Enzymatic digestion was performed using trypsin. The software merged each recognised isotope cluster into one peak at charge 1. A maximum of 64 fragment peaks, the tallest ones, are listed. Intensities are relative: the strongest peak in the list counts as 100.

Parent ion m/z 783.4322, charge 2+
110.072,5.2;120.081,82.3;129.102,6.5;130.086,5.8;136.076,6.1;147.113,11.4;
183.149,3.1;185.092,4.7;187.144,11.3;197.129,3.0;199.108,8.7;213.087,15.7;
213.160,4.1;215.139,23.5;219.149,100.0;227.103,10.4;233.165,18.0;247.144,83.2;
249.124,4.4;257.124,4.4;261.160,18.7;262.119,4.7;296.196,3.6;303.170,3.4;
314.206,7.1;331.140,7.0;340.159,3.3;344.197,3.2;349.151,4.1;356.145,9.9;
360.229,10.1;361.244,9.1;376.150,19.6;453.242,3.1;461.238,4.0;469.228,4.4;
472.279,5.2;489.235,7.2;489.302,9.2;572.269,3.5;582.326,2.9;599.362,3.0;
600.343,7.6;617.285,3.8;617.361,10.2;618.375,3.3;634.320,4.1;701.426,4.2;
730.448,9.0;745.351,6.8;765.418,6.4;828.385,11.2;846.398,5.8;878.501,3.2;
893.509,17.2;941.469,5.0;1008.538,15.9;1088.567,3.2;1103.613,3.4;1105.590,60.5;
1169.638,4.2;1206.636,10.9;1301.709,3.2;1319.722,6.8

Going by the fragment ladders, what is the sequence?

The precursor's neutral mass is 1564.850 Da, given m/z 783.4322 and charge 2+.

Take water plus a proton (19.018) as the start and read the y series from the C-terminus:
y1 147.113: +128.095 = K
y3 361.244: +214.131 = a gap (could be L/I + T, in either order)
y4 489.302: +128.058 = Q
y5 617.361: +128.059 = Q
y6 730.448: +113.087 = L/I
y7 893.509: +163.061 = Y
y8 1008.538: +115.029 = D
y9 1105.590: +97.052 = P
y10 1206.636: +101.046 = T
y11 1319.722: +113.086 = L/I
Between the last y ion and the whole peptide (MH+): 246.14 = a gap (could be F + V, in either order)

From the N-terminus, the b series, with one proton (1.007) as its origin:
b2 247.144: +246.137 = a gap (could be F + V, in either order)
b3 360.229: +113.085 = L/I

These singly charged ions give only part of the sequence: <246.137>LTPDYLQQ<214.131>K. L is written for L/I.

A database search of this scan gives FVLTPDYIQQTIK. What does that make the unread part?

246.137: FV, 246.137 by calculation
214.131: TI, 214.132 by calculation
Calculated mass 1564.850 Da; observed 1564.850 Da.

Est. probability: 99%
Fragment annotation:
120.081 → Imm-F
129.102 → y1-H2O
130.086 → y1-NH3
136.076 → Imm-Y
147.113 → y1
185.092 → internal PD-CO
187.144 → internal LT-CO
197.129 → internal LT-H2O
199.108 → internal TP
213.087 → internal PD
213.160 → internal VL
215.139 → internal LT
219.149 → a2
247.144 → b2
257.124 → internal QQ
296.196 → internal VLT-H2O
314.206 → internal VLT
360.229 → b3
361.244 → y3
376.150 → internal PDY
472.279 → y4-NH3
489.235 → internal PDYI
489.302 → y4
617.361 → y5
730.448 → y6
745.351 → internal PDYIQQ
893.509 → y7
1008.538 → y8
1088.567 → y9-NH3
1105.590 → y9
1206.636 → y10
1301.709 → y11-H2O
1319.722 → y11